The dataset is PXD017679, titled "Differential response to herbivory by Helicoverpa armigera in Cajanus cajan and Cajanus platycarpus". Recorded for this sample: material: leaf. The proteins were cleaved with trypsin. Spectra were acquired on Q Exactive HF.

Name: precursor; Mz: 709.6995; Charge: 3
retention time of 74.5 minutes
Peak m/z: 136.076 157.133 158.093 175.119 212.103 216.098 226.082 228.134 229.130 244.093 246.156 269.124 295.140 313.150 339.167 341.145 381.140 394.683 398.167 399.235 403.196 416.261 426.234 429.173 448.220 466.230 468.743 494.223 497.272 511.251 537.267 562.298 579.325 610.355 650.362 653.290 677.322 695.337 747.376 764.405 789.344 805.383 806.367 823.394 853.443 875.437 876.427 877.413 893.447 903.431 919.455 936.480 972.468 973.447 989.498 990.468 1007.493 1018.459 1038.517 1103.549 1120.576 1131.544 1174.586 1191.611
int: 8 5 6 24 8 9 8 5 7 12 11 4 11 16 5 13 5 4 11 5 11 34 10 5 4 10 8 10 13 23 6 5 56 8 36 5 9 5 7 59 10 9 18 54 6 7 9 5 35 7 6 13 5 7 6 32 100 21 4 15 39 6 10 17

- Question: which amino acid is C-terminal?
  Arginine, symbol R.

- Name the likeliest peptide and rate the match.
  IGPNEPSQLAINENAYGLAR
Conf.: 99%

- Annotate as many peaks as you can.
  175.119 is y1, 246.156 is y2, 416.261 is y4, 579.325 is y5, 650.362 is y6, 764.405 is y7, 893.447 is y8, 1007.493 is y9, 1120.576 is y10, 1191.611 is y11, 511.251 is b5, 695.337 is b7, 823.394 is b8, 936.480 is b9, 158.093 is y1-NH3, 229.130 is y2-NH3, 399.235 is y4-NH3, 562.298 is y5-NH3, 747.376 is y7-NH3, 875.437 is y8-H2O, 876.427 is y8-NH3, 990.468 is y9-NH3, 1103.549 is y10-NH3, 1174.586 is y11-NH3, 494.223 is b5-NH3, 677.322 is b7-H2O, 805.383 is b8-H2O, 806.367 is b8-NH3, 919.455 is b9-NH3, 989.498 is b10-H2O, 212.103 is internal PN, 216.098 is internal SQ, 226.082 is internal NE-H2O, 228.134 is internal IN, 244.093 is internal NE, 269.124 is internal GPN, 295.140 is internal PSQ-H2O, 313.150 is internal PSQ, 341.145 is internal PNE, 398.167 is internal GPNE, 426.234 is internal PSQL, 429.173 is internal NENA, 497.272 is internal PSQLA, 610.355 is internal PSQLAI, 653.290 is internal PNEPSQ, 136.076 is immonium Y

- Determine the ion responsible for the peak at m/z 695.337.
  At m/z 695.337 the ion is b7, which denotes the first 7 residues (IGPNEPS), charge 1+.

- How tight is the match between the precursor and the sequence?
  That is an error of +0.5 ppm, since the calculated m/z is 709.6992.

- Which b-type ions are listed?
  b5, b7, b8 and b9.

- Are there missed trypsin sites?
  It has none.